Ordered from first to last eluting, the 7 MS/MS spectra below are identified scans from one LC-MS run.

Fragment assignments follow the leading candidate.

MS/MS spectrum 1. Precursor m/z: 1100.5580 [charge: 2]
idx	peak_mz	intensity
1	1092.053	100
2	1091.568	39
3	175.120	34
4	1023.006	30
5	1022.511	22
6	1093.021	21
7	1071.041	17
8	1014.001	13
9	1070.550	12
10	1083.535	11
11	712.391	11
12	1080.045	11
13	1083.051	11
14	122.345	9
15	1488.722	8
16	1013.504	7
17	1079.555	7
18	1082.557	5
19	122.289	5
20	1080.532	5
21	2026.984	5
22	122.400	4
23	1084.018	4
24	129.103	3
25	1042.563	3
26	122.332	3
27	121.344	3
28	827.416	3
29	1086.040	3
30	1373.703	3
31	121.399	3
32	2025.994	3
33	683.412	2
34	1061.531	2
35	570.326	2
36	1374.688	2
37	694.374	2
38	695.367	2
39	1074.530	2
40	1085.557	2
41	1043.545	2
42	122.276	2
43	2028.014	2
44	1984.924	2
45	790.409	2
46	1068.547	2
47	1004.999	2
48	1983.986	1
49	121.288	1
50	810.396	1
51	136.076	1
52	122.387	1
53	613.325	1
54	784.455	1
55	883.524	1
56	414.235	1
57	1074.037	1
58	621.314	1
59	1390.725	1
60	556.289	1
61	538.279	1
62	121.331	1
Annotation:
y1 +R	175.120
y5	712.391
y6 +D	827.416
y9 2+ +LRE	613.325
y12 2+ +PQE	790.409
b6	621.314
b12	1373.703
b13 +D	1488.722
b17	2025.994
b17 2+	1013.504
y5-H2O	694.374
y5-NH3	695.367
y6-NH3	810.396
b10-H2O	1070.550
b17-NH3 2+	1004.999
precursor-H2O 2+	1091.568
precursor-NH3 2+	1092.053
int. SFFR	538.279
Imm-Y	136.076
b17 2+ isotope	1014.001
b17 isotope	2026.984
Peptide candidates: {"YMLGGVPQELREDSFFRR": 0.90}

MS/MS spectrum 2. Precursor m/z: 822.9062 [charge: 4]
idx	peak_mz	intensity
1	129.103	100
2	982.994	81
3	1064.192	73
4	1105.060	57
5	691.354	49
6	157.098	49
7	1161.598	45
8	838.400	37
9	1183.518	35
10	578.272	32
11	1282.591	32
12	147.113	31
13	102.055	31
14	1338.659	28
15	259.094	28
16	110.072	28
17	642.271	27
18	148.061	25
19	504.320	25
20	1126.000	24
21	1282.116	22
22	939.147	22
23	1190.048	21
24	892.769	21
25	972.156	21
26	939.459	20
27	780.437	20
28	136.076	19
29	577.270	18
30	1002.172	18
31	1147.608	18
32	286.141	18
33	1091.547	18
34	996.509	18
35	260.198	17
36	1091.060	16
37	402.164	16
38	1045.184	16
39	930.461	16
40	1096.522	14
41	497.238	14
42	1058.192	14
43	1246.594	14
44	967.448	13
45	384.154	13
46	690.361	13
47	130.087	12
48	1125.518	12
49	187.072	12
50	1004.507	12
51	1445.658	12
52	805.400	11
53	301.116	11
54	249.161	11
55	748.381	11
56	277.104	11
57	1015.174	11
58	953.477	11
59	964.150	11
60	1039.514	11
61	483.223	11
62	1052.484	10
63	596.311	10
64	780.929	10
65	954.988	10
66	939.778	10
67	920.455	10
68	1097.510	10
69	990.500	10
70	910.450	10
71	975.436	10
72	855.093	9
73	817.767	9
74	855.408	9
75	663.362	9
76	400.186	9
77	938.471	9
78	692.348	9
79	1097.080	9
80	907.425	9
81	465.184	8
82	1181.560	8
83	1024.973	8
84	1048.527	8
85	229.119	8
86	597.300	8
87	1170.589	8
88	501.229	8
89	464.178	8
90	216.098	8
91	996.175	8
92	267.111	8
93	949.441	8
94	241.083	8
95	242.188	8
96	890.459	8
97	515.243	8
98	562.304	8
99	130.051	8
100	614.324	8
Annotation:
y1 +E	148.061
y2 +E	277.104
y5 +HEV	642.271
y7 +PV	838.400
y8 +E	967.448
y10 +SE	1183.518
y11 +V	1282.591
y12 +Y	1445.658
y19 2+	1125.518
b2 +VG	157.098
b3 +E	286.141
b4 +N	400.186
b5 +T	501.229
b6 +I	614.324
b20 2+	1097.080
b21 2+ +E	1161.598
y1-H2O	130.051
y2-H2O	259.094
y8-H2O	949.441
b5-H2O	483.223
b6-H2O	596.311
b6-NH3	597.300
b8-H2O	780.437
a2	129.103
int. GEN	301.116
int. GENT	402.164
int. PVHEV	562.304
Imm-E	102.055
Imm-H	110.072
Imm-Y	136.076
Peptide candidates: {"VGENTILAIKSDVEMDKYVSEEPVHEVEE": 0.99}

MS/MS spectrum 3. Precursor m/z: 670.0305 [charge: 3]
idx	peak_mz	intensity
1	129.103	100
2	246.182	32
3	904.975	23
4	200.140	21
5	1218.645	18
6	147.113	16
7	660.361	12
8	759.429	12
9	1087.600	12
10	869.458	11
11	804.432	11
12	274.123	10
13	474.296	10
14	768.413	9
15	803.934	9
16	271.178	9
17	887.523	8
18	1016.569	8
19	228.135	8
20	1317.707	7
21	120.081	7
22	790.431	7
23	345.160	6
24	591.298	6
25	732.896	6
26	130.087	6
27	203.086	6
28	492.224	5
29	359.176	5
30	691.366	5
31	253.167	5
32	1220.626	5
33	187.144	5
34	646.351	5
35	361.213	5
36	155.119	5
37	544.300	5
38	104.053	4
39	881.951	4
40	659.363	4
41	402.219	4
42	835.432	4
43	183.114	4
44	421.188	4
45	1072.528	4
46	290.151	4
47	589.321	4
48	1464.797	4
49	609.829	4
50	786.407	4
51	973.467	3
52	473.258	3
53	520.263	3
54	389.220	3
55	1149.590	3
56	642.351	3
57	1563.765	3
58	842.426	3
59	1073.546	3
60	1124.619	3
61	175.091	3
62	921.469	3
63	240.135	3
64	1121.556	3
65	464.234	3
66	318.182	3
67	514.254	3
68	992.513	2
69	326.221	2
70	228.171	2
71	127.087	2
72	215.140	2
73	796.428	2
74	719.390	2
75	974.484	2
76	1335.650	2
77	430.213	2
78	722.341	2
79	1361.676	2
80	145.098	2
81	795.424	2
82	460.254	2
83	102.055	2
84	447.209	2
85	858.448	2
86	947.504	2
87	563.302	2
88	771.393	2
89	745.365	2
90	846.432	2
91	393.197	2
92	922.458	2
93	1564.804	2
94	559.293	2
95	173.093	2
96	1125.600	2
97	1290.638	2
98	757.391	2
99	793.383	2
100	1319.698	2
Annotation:
y1 +K	147.113
y2 +V	246.182
y3 +D	361.213
y4 +I	474.296
y5 +D	589.321
y6 +A	660.361
y7 +V	759.429
y8 +K	887.523
y9 +E	1016.569
y10 +A	1087.600
y11 +M	1218.645
y11 2+	609.829
y12 +V	1317.707
y12 2+	659.363
y13 +F	1464.797
y13 2+	732.896
y14 2+ +A	768.413
y15 2+ +A	803.934
y16 2+ +M	869.458
y17 2+ +A	904.975
y18 3+ +K	646.351
b2 +AK	200.140
b3 +A	271.178
b4 +M	402.219
b5 +A	473.258
b6 +A	544.300
b7 +F	691.366
b8 +V	790.431
b9 +M	921.469
b10 +A	992.513
b11 +E	1121.556
b17 2+	881.951
y1-H2O	129.103
y1-NH3	130.087
y2-H2O	228.171
y6-H2O	642.351
y15-NH3 2+	795.424
b2-NH3	183.114
b3-H2O	253.167
b3-H2O 2+	127.087
int. AM-CO	175.091
int. AM	203.086
int. AMA	274.123
int. AAF	290.151
int. AFV	318.182
int. AMAA	345.160
int. AAFV	389.220
Imm-E	102.055
Imm-M	104.053
Imm-F	120.081
y15 2+ isotope	804.432
Peptide candidates: {"AKAMAAFVMAEKVADIDVK": 0.99}

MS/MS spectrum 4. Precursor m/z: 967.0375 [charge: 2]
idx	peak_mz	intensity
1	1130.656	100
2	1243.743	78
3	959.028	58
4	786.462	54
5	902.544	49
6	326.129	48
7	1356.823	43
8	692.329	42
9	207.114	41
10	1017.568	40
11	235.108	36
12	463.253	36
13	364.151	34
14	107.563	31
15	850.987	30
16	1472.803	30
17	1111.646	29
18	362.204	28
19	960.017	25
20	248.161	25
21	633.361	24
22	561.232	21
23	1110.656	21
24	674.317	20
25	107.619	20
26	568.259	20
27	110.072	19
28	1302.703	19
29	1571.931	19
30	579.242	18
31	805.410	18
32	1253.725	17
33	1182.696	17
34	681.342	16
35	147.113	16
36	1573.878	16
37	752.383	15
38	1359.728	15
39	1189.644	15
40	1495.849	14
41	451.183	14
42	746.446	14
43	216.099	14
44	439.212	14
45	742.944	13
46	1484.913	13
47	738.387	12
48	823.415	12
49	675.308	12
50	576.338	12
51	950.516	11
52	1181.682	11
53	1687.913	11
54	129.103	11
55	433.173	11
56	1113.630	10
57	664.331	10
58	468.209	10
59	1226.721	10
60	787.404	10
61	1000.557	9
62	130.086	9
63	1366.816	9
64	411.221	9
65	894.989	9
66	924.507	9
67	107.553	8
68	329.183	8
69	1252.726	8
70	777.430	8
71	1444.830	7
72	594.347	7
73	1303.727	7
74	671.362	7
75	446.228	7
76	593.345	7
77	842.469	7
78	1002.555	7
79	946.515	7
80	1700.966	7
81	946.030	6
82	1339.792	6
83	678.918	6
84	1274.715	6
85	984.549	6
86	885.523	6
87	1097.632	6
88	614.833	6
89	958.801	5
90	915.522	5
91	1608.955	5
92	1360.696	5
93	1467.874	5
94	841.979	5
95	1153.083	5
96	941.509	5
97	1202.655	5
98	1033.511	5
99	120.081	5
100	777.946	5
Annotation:
y1 +K	147.113
y4 +WFL	593.345
y9	1110.656
y10 +A	1181.682
y11 +A	1252.726
b3 +MGH	326.129
b4 +I	439.212
b5 +E	568.259
b6 +L	681.342
b7 +A	752.383
b8 +A	823.415
y1-H2O	129.103
y1-NH3	130.086
b8-H2O	805.410
a4	411.221
Imm-H	110.072
Imm-F	120.081
Peptide candidates: {"MGHIELAAPVAHIWFLK": 0.90}

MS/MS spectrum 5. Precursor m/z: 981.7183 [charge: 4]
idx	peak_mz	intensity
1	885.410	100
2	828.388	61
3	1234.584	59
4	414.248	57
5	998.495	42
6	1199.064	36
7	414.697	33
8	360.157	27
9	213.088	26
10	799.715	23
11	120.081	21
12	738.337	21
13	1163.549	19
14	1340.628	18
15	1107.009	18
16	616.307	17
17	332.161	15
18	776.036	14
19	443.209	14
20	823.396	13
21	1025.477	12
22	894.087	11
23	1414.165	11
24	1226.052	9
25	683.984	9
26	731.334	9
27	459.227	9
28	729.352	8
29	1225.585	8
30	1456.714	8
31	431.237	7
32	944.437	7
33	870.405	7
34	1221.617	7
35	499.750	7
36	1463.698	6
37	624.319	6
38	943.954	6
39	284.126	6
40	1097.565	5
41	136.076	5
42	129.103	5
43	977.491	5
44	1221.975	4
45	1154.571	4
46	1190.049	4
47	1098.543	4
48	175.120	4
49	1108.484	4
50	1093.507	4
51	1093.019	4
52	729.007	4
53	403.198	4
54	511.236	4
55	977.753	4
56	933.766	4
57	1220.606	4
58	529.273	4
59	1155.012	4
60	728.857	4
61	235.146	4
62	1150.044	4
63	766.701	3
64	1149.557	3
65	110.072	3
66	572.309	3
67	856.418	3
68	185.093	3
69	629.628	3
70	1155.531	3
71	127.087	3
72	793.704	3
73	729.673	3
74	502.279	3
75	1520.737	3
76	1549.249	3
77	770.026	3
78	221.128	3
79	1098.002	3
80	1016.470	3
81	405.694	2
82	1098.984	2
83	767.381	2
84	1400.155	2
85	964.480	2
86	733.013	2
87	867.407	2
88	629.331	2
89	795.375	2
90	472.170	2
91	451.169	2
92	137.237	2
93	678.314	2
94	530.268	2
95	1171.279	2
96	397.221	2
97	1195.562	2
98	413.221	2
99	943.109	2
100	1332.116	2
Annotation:
y1 +R	175.120
y4 +PAA	414.248
y5 +D	529.273
y6 +S	616.307
y7 +D	731.334
y8 +P	828.388
y8 2+	414.697
y9 +G	885.410
y9 2+	443.209
y10 +L	998.495
y10 2+	499.750
y11 +V	1097.565
y14 +PDF	1456.714
y14 2+	728.857
b4	511.236
b5 +L	624.319
b15 2+	870.405
b16 3+ +F	629.628
b17 2+ +Y	1025.477
b17 3+	683.984
b18 2+ +Y	1107.009
b18 3+	738.337
b19 2+ +L	1163.549
b19 3+	776.036
b20 2+ +A	1199.064
b20 3+	799.715
b21 2+ +A	1234.584
b21 3+	823.396
b23 2+ +PD	1340.628
b23 3+	894.087
b24 2+ +F	1414.165
b24 3+	943.109
b25 2+ +V	1463.698
y4-NH3	397.221
y8-H2O 2+	405.694
y9-H2O	867.407
b17-H2O 2+	1016.470
b18-H2O 2+	1098.002
b20-H2O 2+	1190.049
b21-H2O 2+	1225.585
b23-NH3 2+	1332.116
int. PD-CO	185.093
int. PD	213.088
int. APD	284.126
int. PDF	360.157
int. PDFV	459.227
int. PDFVL	572.309
int. PDFVLG	629.331
Imm-H	110.072
Imm-F	120.081
Imm-Y	136.076
Peptide candidates: {"ELMHLGNMMHSHALHFYYLAAPDFVLGPDSDPAAR": 0.99}

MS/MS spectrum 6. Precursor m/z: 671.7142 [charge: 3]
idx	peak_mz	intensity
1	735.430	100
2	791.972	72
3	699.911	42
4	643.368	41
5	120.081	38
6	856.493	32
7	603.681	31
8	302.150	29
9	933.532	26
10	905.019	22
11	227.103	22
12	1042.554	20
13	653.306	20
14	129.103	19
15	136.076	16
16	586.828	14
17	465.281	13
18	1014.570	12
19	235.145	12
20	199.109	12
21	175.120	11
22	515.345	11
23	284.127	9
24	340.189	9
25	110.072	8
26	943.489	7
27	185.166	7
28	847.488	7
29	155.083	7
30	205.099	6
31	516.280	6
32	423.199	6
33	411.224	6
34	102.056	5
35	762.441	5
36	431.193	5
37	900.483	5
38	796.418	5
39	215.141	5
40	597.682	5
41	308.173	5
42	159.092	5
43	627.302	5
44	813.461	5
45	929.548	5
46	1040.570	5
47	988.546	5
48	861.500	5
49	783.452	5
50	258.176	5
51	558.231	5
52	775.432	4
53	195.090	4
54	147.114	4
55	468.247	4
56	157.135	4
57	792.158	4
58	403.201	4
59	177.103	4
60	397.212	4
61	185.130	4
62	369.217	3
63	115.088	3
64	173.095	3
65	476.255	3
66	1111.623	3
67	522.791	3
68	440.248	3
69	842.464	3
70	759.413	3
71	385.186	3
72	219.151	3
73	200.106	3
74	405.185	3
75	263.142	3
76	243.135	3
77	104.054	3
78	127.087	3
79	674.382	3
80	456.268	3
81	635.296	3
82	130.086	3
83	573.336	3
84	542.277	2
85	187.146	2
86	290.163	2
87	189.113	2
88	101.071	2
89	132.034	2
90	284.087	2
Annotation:
y1 +R	175.120
y4 +ALR	515.345
y4 2+	258.176
y8	929.548
y8 2+	465.281
y9 2+ +D	522.791
y10 2+ +Q	586.828
y11 2+ +L	643.368
y12 2+ +I	699.911
y13 2+ +A	735.430
y14 2+ +L	791.972
y15 2+ +E	856.493
y16 2+ +P	905.019
y16 3+	603.681
y17 2+ +G	933.532
b2 +FG	205.099
b3 +P	302.150
b4 +E	431.193
y7-NH3	813.461
y14-NH3 2+	783.452
y15-H2O 2+	847.488
a2	177.103
a4	403.201
int. GP-CO	127.087
int. GP	155.083
int. LA-CO	157.135
int. LA	185.130
int. PE-CO	199.109
int. EL-CO	215.141
int. PE	227.103
int. EL	243.135
int. GPE	284.127
int. PEL	340.189
int. GPEL	397.212
int. PELA	411.224
Imm-Q	101.071
Imm-E	102.056
Imm-F	120.081
Peptide candidates: {"FGPELAILQDVSLDALRR": 0.99}

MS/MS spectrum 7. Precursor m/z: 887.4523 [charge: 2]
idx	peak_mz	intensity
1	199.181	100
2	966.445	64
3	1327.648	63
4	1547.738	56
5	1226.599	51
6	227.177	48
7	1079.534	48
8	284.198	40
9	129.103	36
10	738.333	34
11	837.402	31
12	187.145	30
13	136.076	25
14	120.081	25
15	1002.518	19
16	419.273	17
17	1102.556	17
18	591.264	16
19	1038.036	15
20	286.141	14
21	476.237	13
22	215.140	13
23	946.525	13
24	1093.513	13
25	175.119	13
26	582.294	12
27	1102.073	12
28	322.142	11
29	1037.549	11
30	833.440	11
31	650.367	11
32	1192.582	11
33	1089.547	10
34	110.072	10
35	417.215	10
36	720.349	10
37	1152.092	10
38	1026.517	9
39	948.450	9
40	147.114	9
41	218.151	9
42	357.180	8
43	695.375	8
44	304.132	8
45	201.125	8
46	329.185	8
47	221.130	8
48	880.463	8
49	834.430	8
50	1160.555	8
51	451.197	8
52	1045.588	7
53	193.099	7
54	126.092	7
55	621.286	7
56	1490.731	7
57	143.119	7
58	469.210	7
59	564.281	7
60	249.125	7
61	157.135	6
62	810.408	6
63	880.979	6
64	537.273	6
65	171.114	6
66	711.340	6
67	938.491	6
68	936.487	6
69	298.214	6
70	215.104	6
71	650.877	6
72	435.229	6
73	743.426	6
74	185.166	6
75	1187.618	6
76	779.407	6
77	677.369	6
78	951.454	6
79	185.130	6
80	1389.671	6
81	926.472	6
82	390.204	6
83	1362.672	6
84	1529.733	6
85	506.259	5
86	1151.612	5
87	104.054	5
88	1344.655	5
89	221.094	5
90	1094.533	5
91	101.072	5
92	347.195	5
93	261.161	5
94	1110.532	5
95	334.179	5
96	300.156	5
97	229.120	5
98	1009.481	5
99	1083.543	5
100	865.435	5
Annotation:
y1 +K	147.114
y2 +A	218.151
y3 +E	347.195
y4 +E	476.237
y5 +D	591.264
y6 +F	738.333
y7 +V	837.402
y8 +E	966.445
y9 +I	1079.534
y10 +F	1226.599
y11 +T	1327.648
y13 +GY	1547.738
b2 +II	227.177
b3 +G	284.198
b6 +YTF	695.375
y1-H2O	129.103
y2-NH3	201.125
y3-H2O	329.185
y13-H2O	1529.733
b6-H2O	677.369
a2	199.181
int. IG-CO	143.119
int. IG	171.114
int. GY-CO	193.099
int. GY	221.094
int. TF-CO	221.130
int. EV	229.120
int. TF	249.125
int. FI	261.161
int. GYT-H2O	304.132
int. GYT	322.142
int. IGY	334.179
int. FIE	390.204
int. IGYT	435.229
int. GYTF	469.210
Imm-F	120.081
Imm-Y	136.076
Peptide candidates: {"IIGYTFIEVFDEEAK": 0.99}

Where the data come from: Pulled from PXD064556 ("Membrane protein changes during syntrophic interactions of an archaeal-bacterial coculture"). Species in the dataset: Nitratidesulfovibrio vulgaris str. Hildenborough and Methanococcus maripaludis S2. The enzyme used for digestion was trypsin. The mass spectrometer used was Orbitrap Exploris 480, with HCD as the fragmentation method.